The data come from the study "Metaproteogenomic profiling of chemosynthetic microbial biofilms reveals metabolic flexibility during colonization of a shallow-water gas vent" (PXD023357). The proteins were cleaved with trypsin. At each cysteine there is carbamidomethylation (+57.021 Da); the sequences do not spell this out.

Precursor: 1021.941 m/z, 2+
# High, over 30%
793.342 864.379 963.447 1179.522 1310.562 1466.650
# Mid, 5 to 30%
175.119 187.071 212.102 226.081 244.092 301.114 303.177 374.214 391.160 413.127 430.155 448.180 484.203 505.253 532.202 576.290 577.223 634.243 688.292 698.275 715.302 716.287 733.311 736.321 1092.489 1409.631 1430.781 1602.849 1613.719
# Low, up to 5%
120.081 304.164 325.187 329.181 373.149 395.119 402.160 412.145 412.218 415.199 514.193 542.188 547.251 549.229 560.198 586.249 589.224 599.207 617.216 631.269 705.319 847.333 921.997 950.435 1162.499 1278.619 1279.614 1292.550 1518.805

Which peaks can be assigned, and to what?
imm F at 120.081; y1 at 175.119; b2 at 187.071; int. EN-H2O at 226.081; int. EN at 244.092; b3 at 301.114; y3 at 303.177; int. FGV at 304.164; int. NEF-H2O at 373.149; y4 at 374.214; int. NEF at 391.160; a4 at 402.160; b4-H2O at 412.145; b4-NH3 at 413.127; b4 at 430.155; int. NEFG at 448.180; y5 at 505.253; a5 at 549.229; b5-NH3 at 560.198; y6 at 576.290; b5 at 577.223; b6-NH3 at 617.216; b6 at 634.243; y14^2 at 705.319; b7-H2O at 715.302; b7-NH3 at 716.287; b7 at 733.311; y7 at 736.321; y8 at 793.342; b8-NH3 at 847.333; y9 at 864.379; y10 at 963.447; y11 at 1092.489; y12-NH3 at 1162.499; y13-H2O at 1292.550; y13 at 1310.562; y14 at 1409.631; y15 at 1466.650; y16 at 1613.719

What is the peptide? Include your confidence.
GENEFGVMSEVAGCAMAGAR - very high

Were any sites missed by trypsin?
No missed sites.

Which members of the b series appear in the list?
b2, b3, b4, b5, b6 and b7.

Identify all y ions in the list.
y1, y3, y4, y5, y6, y7, y8, y9, y10, y11, y13, y14, y15 and y16.

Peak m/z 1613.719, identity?
m/z 1613.719: y16, the last 16 residues (FGVMSEVAGCAMAGAR), charge 1+.